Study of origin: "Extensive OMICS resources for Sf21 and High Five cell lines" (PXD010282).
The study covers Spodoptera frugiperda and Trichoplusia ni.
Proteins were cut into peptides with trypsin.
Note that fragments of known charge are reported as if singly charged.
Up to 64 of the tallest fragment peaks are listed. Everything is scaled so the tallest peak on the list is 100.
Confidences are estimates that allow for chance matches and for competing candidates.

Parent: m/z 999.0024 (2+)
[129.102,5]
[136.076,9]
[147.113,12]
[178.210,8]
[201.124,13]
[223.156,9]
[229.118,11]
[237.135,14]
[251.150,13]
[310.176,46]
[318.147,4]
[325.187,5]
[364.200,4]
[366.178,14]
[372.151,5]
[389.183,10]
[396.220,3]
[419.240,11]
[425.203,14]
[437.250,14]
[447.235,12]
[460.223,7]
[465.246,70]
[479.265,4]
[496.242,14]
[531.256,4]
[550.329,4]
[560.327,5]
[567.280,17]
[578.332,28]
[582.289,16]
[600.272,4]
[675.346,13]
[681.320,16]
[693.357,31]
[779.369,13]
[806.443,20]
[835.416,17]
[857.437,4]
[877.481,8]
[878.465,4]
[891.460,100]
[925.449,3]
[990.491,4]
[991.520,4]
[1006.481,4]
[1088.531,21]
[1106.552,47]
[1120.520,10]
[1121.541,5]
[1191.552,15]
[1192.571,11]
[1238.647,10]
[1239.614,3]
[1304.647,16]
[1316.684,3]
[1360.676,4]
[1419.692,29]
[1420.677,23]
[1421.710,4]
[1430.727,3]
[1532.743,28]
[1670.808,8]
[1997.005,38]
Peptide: EVVHIDIANDPLNAADYK
Chance of being right: 0.99
Alternatives: none
Calculated monoisotopic mass: 1995.9902 Da; Precursor mass error: +0.0 ppm; Intensity explained: 84%; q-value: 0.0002; Protein match: Phosphatidylinositol transfer protein alpha isoform (LOC113494437, A0A7E5VJR5); Observed mass: 1995.990 Da; Residues the ladder does not order: E1-V2, P11-L12
Fragment matches:
[129.102,5] [y1-18]
[136.076,9] [imm Y]
[147.113,12] [y1]
[178.210,8] [?]
[201.124,13] [a2]
[223.156,9] [internal-HI-28]
[229.118,11] [b2]
[237.135,14] [internal-VH]
[251.150,13] [internal-HI]
[310.176,46] [y2]
[318.147,4] [?]
[325.187,5] [internal-PLN]
[364.200,4] [?]
[366.178,14] [internal-HID]
[372.151,5] [internal-NAAD]
[389.183,10] [?]
[396.220,3] [?]
[419.240,11] [?]
[425.203,14] [y3]
[437.250,14] [a4]
[447.235,12] [b4-18]
[460.223,7] [?]
[465.246,70] [b4]
[479.265,4] [internal-HIDI]
[496.242,14] [y4]
[531.256,4] [?]
[550.329,4] [?]
[560.327,5] [b5-18]
[567.280,17] [y5]
[578.332,28] [b5]
[582.289,16] [internal-PLNAAD]
[600.272,4] [?]
[675.346,13] [b6-18]
[681.320,16] [y6]
[693.357,31] [b6]
[779.369,13] [?]
[806.443,20] [b7]
[835.416,17] [y15(2+)]
[857.437,4] [?]
[877.481,8] [b8]
[878.465,4] [?]
[891.460,100] [y8]
[925.449,3] [?]
[990.491,4] [parent-17(2+)]
[991.520,4] [b9]
[1006.481,4] [y9]
[1088.531,21] [b10-18]
[1106.552,47] [b10]
[1120.520,10] [y10]
[1121.541,5] [?]
[1191.552,15] [y11]
[1192.571,11] [?]
[1238.647,10] [?]
[1239.614,3] [?]
[1304.647,16] [y12]
[1316.684,3] [b12]
[1360.676,4] [?]
[1419.692,29] [y13]
[1420.677,23] [?]
[1421.710,4] [?]
[1430.727,3] [b13]
[1532.743,28] [y14]
[1670.808,8] [b16-17]
[1997.005,38] [parent]